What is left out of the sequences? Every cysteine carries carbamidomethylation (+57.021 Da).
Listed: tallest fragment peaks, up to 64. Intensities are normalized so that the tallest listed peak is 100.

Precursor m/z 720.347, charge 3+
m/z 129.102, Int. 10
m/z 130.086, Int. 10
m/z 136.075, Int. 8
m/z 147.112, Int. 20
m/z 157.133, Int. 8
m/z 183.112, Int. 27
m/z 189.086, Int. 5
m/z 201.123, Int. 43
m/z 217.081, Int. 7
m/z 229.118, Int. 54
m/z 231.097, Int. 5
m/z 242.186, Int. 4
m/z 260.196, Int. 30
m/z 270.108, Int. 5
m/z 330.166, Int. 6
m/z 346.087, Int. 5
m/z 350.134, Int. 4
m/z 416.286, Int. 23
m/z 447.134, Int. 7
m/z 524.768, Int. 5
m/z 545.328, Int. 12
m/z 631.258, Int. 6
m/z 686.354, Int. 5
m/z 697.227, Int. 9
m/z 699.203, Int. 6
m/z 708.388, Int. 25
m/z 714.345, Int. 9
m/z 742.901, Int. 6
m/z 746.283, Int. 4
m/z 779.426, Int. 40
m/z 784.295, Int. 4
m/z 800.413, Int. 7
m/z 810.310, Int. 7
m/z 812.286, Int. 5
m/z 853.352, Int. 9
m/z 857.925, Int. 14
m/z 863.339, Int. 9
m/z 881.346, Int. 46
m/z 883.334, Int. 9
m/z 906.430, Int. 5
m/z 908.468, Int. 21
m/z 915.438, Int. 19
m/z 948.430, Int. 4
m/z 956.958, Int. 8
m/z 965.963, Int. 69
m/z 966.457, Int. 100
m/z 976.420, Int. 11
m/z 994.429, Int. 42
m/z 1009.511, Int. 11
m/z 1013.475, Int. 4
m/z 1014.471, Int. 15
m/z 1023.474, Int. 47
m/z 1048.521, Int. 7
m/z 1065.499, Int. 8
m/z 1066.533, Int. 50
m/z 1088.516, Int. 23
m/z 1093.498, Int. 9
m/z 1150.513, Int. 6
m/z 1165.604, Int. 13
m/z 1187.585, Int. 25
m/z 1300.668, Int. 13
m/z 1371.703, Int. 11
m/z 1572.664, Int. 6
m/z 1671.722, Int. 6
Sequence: unassigned
Neutral mass: 2158.019 Da

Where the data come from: The analysed material came from Methanococcus maripaludis. Strep-tagged bait proteins purified on Strep-Tactin resin; bait-containing fractions combined and processed (some as gel bands); LC-MS/MS on Orbitrap Fusion Lumos. Sample conditions: material: Strep-Tactin affinity-purified protein complexes. Proteolysis: trypsin. The instrument used was Orbitrap Fusion Lumos.